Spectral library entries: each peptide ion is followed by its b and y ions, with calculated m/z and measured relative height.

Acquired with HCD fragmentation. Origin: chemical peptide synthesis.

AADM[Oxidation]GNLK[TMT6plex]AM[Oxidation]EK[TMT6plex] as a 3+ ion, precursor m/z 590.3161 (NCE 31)
{682.902, 100} = y8^2
{540.828, 82} = y5^2
{723.391, 75} = y4
{505.318, 45} = y2
{597.370, 42} = y6^2
{376.276, 39} = y1
{652.354, 37} = y3
{258.108, 33} = b3
{654.391, 27} = y7^2
{813.933, 20} = y10^2
{143.081, 15} = b2
{405.144, 13} = b4
{756.420, 13} = y9^2
{523.779, 10} = b8^2
{559.297, 5} = b9^2
{576.208, 5} = b6
{362.199, 4} = y4^2
{462.165, 3} = b5

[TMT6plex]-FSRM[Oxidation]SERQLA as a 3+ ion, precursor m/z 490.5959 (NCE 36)
{310.690, 100} = b3^2
{616.341, 76} = y5
{464.271, 53} = b2
{487.299, 44} = y4
{703.373, 44} = y6
{377.239, 40} = b1
{203.139, 36} = y2
{570.295, 36} = b7^2
{492.245, 20} = b6^2
{331.198, 9} = y3
{384.207, 7} = b4^2
{547.275, 7} = y9^2
{427.723, 4} = b5^2
{850.409, 4} = y7

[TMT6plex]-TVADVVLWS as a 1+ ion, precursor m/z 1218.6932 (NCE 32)
{616.350, 100} = b4
{814.487, 92} = b6
{715.419, 76} = b5
{927.571, 59} = b7
{430.286, 12} = b2
{501.323, 10} = b3
{331.218, 9} = b1
{1113.651, 7} = b8

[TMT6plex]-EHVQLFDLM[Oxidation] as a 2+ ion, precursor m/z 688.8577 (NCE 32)
{549.793, 100} = b7^2
{362.203, 72} = b4^2
{723.399, 43} = b4
{166.053, 41} = y1
{418.745, 41} = b5^2
{595.340, 40} = b3
{1098.578, 32} = b7
{496.272, 29} = b2
{836.483, 27} = b5
{279.137, 24} = y2
{983.551, 14} = b6
{359.213, 6} = b1
{394.164, 6} = y3
{492.279, 6} = b6^2
{1211.662, 5} = b8
{606.335, 2} = b8^2
{654.317, 2} = y5

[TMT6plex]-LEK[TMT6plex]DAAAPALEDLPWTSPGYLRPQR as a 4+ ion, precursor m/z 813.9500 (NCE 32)
{841.972, 100} = b12^2
{785.928, 98} = y13^2
{579.350, 93} = b7^2
{472.794, 77} = b4^2
{543.832, 44} = b6^2
{729.386, 44} = y12^2
{663.395, 32} = b9^2
{898.514, 26} = b13^2
{1048.550, 23} = y18^2
{508.313, 18} = b5^2
{843.442, 18} = y14^2
{719.937, 16} = b10^2
{175.119, 14} = y1
{400.230, 14} = y3
{784.458, 14} = b11^2
{1155.105, 11} = y21^2
{472.297, 10} = b2
{493.780, 10} = y8^2
{1157.693, 10} = b7
{537.296, 6} = y9^2
{907.963, 6} = y15^2
{986.553, 6} = y8
{343.254, 5} = b1
{415.281, 5} = b3^2
{587.820, 5} = y10^2
{627.877, 5} = b8^2
{699.369, 5} = y18^3
{964.505, 4} = y16^2
{1000.023, 4} = y17^2
{1026.894, 4} = b24^3
{1084.068, 4} = y19^2
{1086.656, 4} = b6
{1119.587, 4} = y20^2
{680.860, 3} = y11^2
{951.857, 3} = b22^3
{970.849, 3} = y24^3
{1073.585, 3} = y9
{486.593, 2} = y12^3
{927.834, 2} = y23^3
{944.582, 2} = b4
{1174.633, 2} = y10
{1457.765, 2} = y12
{278.669, 1} = y4^2
{889.500, 1} = y7
{1015.619, 1} = b5
{1212.619, 1} = y22^2

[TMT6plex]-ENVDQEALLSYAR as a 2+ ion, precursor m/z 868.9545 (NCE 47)
{687.351, 100} = b4
{175.119, 97} = y1
{359.213, 71} = b1
{473.256, 68} = b2
{572.324, 47} = b3
{944.452, 46} = b6
{815.410, 41} = b5
{1015.489, 32} = b7
{1050.558, 18} = y9
{793.457, 17} = y7
{496.251, 13} = y4
{246.156, 12} = y2
{409.219, 7} = y3
{609.336, 7} = y5
{1128.573, 5} = b8
{922.499, 4} = y8
{1165.585, 4} = y10

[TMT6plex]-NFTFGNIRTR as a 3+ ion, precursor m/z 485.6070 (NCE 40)
{344.213, 100} = b1
{491.282, 84} = b2
{592.329, 62} = b3
{175.119, 53} = y1
{276.167, 28} = y2
{556.304, 16} = y9^2
{796.419, 15} = b5
{716.416, 13} = y6
{910.462, 12} = b6
{482.770, 11} = y8^2
{863.485, 10} = y7
{432.246, 9} = y7^2
{739.398, 7} = b4
{964.532, 7} = y8
{273.180, 6} = y4^2
{358.712, 5} = y6^2
{590.327, 4} = b8^2
{545.352, 3} = y4
{1023.546, 3} = b7
{1111.601, 3} = y9
{659.395, 2} = y5
{216.638, 1} = y3^2

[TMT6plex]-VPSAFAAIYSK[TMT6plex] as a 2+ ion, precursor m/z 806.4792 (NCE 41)
{329.239, 100} = b1
{626.371, 49} = y3
{463.308, 39} = y2
{376.276, 28} = y1
{739.455, 20} = y4
{810.492, 18} = y5
{1283.720, 16} = y10
{873.503, 15} = b7
{802.466, 13} = b6
{584.361, 12} = b4
{881.529, 12} = y6
{731.429, 10} = b5
{513.323, 8} = b3
{1028.598, 6} = y7
{986.587, 5} = b8
{426.291, 3} = b2
{1099.635, 3} = y8
{1186.667, 2} = y9
{1149.651, 1} = b9

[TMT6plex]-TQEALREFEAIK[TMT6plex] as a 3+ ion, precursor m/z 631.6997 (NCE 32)
{653.390, 100} = y9^2
{560.397, 78} = y3
{667.351, 78} = b9^2
{376.276, 67} = y1
{588.319, 56} = b3
{464.774, 44} = b6^2
{489.360, 44} = y2
{659.356, 33} = b4
{689.440, 33} = y4
{702.870, 33} = b10^2
{759.412, 33} = b11^2
{781.941, 33} = y11^2
{529.296, 22} = b7^2
{772.440, 22} = b5
{836.508, 22} = y5
{965.551, 22} = y6
{331.218, 11} = b1
{717.911, 11} = y10^2